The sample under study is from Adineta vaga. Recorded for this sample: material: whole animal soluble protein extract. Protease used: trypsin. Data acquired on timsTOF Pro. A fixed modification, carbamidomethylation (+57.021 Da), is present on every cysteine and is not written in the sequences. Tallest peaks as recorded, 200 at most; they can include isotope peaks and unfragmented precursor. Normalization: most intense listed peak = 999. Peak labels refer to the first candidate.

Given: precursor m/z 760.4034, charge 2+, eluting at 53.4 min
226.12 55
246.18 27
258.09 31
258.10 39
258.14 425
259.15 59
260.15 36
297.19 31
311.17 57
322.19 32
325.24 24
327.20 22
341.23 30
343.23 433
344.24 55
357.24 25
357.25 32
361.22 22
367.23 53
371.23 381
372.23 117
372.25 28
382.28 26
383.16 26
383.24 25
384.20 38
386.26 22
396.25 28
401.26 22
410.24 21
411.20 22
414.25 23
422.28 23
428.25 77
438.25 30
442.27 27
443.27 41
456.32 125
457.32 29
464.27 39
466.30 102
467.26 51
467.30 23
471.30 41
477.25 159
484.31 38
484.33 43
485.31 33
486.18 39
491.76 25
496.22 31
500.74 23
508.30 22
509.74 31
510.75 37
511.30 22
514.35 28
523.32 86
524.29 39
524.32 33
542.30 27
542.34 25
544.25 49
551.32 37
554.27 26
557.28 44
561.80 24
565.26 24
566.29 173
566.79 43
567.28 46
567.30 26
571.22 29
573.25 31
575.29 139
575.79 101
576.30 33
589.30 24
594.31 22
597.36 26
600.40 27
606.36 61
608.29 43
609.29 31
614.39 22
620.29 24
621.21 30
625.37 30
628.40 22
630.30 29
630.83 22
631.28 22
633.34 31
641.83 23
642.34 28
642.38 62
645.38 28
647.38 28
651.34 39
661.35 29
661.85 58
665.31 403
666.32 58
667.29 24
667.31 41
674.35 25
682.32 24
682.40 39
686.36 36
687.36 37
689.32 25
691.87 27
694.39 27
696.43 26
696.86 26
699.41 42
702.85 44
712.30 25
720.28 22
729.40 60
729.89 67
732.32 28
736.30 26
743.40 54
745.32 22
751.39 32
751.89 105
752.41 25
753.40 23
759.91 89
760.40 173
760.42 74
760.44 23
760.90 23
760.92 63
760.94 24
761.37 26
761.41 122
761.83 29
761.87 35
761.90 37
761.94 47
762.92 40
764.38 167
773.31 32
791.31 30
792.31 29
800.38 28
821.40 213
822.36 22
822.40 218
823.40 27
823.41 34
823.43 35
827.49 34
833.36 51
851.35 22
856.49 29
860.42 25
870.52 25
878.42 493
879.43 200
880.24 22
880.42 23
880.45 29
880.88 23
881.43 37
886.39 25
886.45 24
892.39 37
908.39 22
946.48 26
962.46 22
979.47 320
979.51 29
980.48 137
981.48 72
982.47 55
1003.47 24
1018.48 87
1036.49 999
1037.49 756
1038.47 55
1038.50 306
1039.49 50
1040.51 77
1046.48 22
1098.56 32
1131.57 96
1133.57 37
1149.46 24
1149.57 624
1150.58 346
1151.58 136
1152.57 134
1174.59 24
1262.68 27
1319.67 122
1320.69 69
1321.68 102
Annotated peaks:
- y2 +VK, 246.18
- y4 +CA, 477.25
- y5 +M, 608.29
- y6 +G, 665.31
- y7 +V, 764.38
- y8 +G, 821.40
- y8 2+, 411.20
- y9 +G, 878.42
- y10 +T, 979.47
- y11 +G, 1036.49
- y12 +I, 1149.57
- y12 2+, 575.29
- y13 +I, 1262.68
- y14 +G, 1319.67
- b3 +TVG, 258.14
- b4 +I, 371.23
- b5 +I, 484.31
- b7 +GT, 642.38
- b8 +G, 699.41
- y11-H2O, 1018.48
- y11-H2O 2+, 509.74
- y12-H2O, 1131.57
- y12-H2O 2+, 566.29
- y14-H2O 2+, 651.34
- b5-H2O, 466.30
- b6-H2O, 523.32
- a4, 343.23
- a5, 456.32
- a7, 614.39
- precursor-H2O 2+, 751.39
- precursor-NH3 2+, 751.89
- precursor 2+, 760.40
- b3 13C, 259.15
- a4 13C, 344.24
- b4 13C, 372.23
- a5 13C, 457.32
- y12-H2O 2+ 13C, 566.79
- y12 2+ 13C, 575.79
- y12 2+ 13C2, 576.30
- y6 13C, 666.32
- precursor 2+ 13C, 760.90
- y8 13C, 822.40
- y8 13C2, 823.40
- y9 13C, 879.43
- y9 13C2, 880.42
- y10 13C, 980.48
- y10 13C2, 981.48
- y10 13C3, 982.47
- y11 13C, 1037.49
- y11 13C2, 1038.50
- y12 13C, 1150.58
- y12 13C2, 1151.58
Top candidate: TVGIIGTGGVGMCAVK
Confidence: almost certain
Molecular formula: C64H114N18O20S2
Theoretical neutral mass: 1518.7898 Da
Matched intensity: 64%
Bond coverage: 12 of 15
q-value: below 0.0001